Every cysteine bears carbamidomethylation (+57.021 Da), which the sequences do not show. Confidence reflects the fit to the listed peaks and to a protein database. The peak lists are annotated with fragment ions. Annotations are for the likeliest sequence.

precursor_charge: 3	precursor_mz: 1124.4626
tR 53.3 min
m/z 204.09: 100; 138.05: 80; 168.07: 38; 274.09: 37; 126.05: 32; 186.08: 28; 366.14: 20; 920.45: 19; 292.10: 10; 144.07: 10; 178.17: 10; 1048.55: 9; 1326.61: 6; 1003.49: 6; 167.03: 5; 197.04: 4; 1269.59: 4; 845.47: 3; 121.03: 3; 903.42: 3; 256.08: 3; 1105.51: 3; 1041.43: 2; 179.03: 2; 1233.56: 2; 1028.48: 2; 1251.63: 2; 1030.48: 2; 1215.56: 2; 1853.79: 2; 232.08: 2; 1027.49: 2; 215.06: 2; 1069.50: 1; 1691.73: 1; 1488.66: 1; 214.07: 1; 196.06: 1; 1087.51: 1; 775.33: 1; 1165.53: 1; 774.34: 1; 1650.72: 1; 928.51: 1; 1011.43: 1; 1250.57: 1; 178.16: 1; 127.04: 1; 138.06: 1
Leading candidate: unidentified
Observed mass: 3370.366 Da

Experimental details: The sample: organism: Mus musculus; material: brain; treatment: untreated; extract: C18 desalting, MAX then HILIC glycopeptide enrichment. enzyme=trypsin. Precursors were fragmented using HCD; instrument: Orbitrap Fusion Lumos.